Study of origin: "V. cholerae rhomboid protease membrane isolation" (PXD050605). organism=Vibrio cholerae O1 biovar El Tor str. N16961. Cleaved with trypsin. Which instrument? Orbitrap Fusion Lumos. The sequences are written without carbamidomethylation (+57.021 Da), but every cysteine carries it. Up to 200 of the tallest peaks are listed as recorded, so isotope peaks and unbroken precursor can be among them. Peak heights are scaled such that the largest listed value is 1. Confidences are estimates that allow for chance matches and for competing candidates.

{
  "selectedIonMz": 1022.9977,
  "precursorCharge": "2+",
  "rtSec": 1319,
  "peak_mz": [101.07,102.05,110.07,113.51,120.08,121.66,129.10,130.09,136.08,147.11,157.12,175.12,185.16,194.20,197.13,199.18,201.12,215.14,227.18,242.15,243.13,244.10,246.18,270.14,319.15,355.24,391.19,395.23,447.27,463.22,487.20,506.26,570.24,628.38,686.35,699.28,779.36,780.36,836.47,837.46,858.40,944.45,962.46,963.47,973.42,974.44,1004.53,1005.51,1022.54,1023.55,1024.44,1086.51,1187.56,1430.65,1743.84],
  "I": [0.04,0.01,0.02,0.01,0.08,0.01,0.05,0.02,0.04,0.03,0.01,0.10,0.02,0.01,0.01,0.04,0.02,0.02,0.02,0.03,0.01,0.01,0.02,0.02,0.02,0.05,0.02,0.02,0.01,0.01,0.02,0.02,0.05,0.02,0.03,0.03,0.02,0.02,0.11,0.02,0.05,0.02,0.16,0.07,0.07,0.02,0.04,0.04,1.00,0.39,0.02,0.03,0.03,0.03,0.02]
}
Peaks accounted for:
imm(Q): 101.07
imm(E): 102.05
imm(F): 120.08
y1-H2O: 129.10
y1-NH3: 130.09
imm(Y): 136.08
y1: 147.11
a2: 199.18
b2: 227.18
b3: 355.24
y3: 395.23
y4-NH3: 506.26
y5: 686.35
y7: 858.40
y8: 973.42
y9: 1086.51
y10: 1187.56
y12: 1430.65
Plausible peptides:
* LLQLM(ox)NETIDGDYQTFK (prob. 0.99)
Precursor mass error: -0.7 ppm
Matched intensity: 21%
Bonds covered: 10 of 16
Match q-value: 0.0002
From protein: Pyruvate dehydrogenase E1 component (VC_2414, Q9KPF4)
Order not fixed by the main ion series: L4-M5, N6-E7, G11-D12, Y13-Q14, T15-F16